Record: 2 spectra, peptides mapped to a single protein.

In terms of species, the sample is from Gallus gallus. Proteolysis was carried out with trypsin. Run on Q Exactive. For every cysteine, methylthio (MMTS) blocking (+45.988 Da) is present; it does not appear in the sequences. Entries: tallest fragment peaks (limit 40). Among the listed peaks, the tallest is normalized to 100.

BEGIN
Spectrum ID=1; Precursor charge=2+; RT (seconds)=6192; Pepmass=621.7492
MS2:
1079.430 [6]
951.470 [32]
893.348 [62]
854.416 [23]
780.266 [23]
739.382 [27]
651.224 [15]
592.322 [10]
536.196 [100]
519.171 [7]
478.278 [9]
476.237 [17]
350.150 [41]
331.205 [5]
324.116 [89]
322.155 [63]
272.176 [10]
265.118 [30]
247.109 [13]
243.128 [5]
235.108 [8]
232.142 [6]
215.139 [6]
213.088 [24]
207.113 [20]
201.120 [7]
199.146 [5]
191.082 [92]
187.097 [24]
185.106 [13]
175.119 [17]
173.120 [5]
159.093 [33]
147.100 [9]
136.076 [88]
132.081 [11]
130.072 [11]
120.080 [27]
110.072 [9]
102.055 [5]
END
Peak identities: E immonium 102.055 | Y immonium 136.076 | W immonium 159.093 | y1+ 175.119 | int. DP 213.088 | a2+ 322.155 | y2+ 324.116 | b2+ 350.150 | y4-NH3+ 519.171 | y4+ 536.196 | y5+ 651.224 | y6+ 780.266 | y7+ 893.348 | y8+ 1079.430
Leading candidate: YWLEDPDCR, probability 99%
Another precursor seems to contribute: EYPDFNFVGR, charge 2, m/z 622.29; its peaks: y2+ 232.142 | y4+ 478.278 | y5+ 592.322 | y7+ 854.416 | y8+ 951.470

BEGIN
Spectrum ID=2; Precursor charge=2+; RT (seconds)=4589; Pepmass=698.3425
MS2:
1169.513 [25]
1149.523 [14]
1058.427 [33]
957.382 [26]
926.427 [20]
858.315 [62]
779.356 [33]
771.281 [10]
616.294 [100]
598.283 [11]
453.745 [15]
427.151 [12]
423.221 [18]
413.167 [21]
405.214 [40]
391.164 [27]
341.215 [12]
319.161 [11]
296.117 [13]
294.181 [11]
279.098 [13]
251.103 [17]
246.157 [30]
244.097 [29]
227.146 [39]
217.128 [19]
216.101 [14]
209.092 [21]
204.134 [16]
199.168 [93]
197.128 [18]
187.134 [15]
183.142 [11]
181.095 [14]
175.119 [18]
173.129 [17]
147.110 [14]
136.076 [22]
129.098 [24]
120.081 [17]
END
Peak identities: F immonium 120.081 | Y immonium 136.076 | y2+ 204.134 | y3+ 319.161 | b3+ 341.215 | int. NEF 391.164 | int. PEAD 413.167 | y6-H2O+ 598.283 | y6+ 616.294 | y7+ 779.356 | y8+ 926.427 | y10+ 1169.513
Leading candidate: IINEFYPEADGK, probability 99%
Another precursor seems to contribute: EPITVSSEQMCK, charge 2, m/z 699.31; its peaks: y3+ 427.151 | y6+ 771.281 | y7+ 858.315 | y8+ 957.382 | y9+ 1058.427

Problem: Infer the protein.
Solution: Eukaryotic translation initiation factor 3 subunit B (EIF3B, A0A8V0ZC55).

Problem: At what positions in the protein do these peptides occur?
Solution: IINEFYPEADGK (201-212), YWLEDPDCR (279-287).

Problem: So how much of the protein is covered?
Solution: Residues covered: 21; residues in the protein: 798; coverage: 3%.